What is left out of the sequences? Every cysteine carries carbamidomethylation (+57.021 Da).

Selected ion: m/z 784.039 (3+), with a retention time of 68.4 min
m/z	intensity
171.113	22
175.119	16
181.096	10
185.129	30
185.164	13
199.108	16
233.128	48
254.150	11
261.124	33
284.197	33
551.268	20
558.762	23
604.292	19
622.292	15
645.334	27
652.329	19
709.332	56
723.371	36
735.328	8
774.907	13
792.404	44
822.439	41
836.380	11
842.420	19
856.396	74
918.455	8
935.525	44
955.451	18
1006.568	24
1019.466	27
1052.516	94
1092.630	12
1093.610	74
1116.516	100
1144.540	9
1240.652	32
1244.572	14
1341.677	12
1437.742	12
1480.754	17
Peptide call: IAVIGGSEDYTGAPYFSAM[Oxidation]ASAR
Reliability: almost certain, 99%
Monoisotopic mass: 2349.0947 Da | Residues the ladder does not order: I1-A2, I4-D9, Y10-T11, G12-A13, M19-A22
Marked peaks:
171.113	22	?
175.119	16	y1
181.096	10	?
185.129	30	b2
185.164	13	?
199.108	16	?
233.128	48	?
254.150	11	?
261.124	33	?
284.197	33	b3
551.268	20	y5
558.762	23	y10++
604.292	19	y6-H2O
622.292	15	y6
645.334	27	y7-CH4SO
652.329	19	?
709.332	56	y7
723.371	36	?
735.328	8	?
774.907	13	?
792.404	44	y8-CH4SO
822.439	41	?
836.380	11	?
842.420	19	b9
856.396	74	y8
918.455	8	?
935.525	44	?
955.451	18	?
1006.568	24	?
1019.466	27	y9
1052.516	94	y10-CH4SO
1092.630	12	?
1093.610	74	?
1116.516	100	y10
1144.540	9	?
1240.652	32	?
1244.572	14	y12
1341.677	12	?
1437.742	12	?
1480.754	17	?

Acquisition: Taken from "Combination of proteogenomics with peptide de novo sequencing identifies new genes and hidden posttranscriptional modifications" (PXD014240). The sample originates from Sordaria macrospora. Sample details: strain: R19027 (wild type); genotype: wild type; genome: PRJNA391581; material: mycelium; time: 7 days; medium: BMM liquid medium; method: trypsin digestion, pH 8. Digested with trypsin.